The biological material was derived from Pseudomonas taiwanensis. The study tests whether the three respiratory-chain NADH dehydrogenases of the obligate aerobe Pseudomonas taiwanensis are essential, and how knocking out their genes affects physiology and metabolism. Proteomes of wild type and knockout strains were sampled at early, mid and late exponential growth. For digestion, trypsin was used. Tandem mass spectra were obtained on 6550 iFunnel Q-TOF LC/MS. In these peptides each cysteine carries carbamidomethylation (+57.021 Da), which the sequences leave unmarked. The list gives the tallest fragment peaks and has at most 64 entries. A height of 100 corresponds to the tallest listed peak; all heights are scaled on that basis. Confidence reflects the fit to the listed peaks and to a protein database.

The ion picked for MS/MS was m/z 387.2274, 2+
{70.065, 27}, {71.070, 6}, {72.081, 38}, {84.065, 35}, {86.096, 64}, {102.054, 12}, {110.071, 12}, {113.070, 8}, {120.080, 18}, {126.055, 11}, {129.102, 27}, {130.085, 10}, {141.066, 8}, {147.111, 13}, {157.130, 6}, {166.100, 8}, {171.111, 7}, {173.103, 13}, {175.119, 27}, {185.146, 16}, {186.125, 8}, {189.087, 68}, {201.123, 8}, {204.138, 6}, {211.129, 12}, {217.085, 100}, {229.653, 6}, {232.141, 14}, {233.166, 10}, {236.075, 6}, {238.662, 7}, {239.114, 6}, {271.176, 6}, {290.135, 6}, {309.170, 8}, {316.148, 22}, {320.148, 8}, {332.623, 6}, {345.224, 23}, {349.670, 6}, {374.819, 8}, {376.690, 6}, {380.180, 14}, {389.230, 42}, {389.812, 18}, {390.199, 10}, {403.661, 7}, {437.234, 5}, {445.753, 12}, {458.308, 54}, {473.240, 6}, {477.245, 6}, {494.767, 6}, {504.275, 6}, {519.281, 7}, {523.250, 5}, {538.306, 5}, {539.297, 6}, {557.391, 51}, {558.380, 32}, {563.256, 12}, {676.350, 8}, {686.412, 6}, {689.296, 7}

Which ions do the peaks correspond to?
immonium V = 72.081, immonium L/I = 86.096, immonium E = 102.054, int(IG) = 171.111, y1+ = 175.119, a2+ = 189.087, b2+ = 217.085, y4++ = 229.653, y2+ = 232.141, b3+ = 316.148, y3+ = 345.224, y4+ = 458.308, y6+ = 686.412

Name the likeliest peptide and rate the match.
SEVLIGR
Probability: 99%